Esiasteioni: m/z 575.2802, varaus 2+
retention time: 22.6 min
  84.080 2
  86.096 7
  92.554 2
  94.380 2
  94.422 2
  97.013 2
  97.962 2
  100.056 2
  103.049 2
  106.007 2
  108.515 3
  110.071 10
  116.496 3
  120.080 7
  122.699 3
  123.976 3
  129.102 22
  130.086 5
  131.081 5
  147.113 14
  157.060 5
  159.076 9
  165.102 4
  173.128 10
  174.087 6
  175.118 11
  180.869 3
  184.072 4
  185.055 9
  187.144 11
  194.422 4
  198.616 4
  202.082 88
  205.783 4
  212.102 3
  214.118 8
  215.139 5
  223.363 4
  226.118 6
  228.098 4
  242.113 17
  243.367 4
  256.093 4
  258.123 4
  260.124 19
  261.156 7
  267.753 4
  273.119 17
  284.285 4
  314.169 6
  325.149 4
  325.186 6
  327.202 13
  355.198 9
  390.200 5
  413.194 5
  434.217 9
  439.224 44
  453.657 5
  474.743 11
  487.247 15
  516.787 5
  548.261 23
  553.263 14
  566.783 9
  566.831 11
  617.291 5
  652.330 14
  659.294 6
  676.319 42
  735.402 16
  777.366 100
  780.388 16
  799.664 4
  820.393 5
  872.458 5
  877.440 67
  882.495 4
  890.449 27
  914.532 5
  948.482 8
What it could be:
  SNAPGAVYENK, probability 0.99
Mods: none
Elemental formula: C49H76N14O18
Calculated mass: 1148.5462 Da
Precursor error: -0.3 ppm
Intensity explained: 41%
Bonds covered: 8 of 10
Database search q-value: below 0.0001
Observed mass: 1148.546 Da
Fragment ions: 84.080: imm(K-NH3), 129.102: y1-H2O, 130.086: y1-NH3, 147.113: y1, 174.087: a2, 184.072: b2-H2O, 185.055: b2-NH3, 202.082: b2, 226.118: internal APG, 256.093: b3-NH3, 261.156: y2, 273.119: b3, 325.186: internal PGAV, 390.200: y3, 439.224: y8++, 474.743: y9++, 553.263: y4, 617.291: internal PGAVYE, 652.330: y5, 780.388: y7, 877.440: y8, 948.482: y9
Probable second peptide in the scan: TGTLTQNQMR, charge 2, m/z 575.29; its peaks: 159.076: b2, 175.118: y1, 260.124: b3, 434.217: y3, 548.261: y4, 676.319: y5, 777.366: y6, 890.449: y7

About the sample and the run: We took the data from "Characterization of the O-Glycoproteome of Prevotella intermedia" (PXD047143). The origin of the sample is Prevotella intermedia ATCC 25611 = DSM 20706. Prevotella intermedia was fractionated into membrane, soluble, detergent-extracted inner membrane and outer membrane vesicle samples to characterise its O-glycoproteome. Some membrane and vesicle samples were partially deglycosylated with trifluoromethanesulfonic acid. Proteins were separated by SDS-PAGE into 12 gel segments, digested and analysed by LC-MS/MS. The sample: strain: ATCC 25611. The proteins were cleaved with trypsin. The mass spectrometer used for acquisition was Orbitrap Fusion Lumos.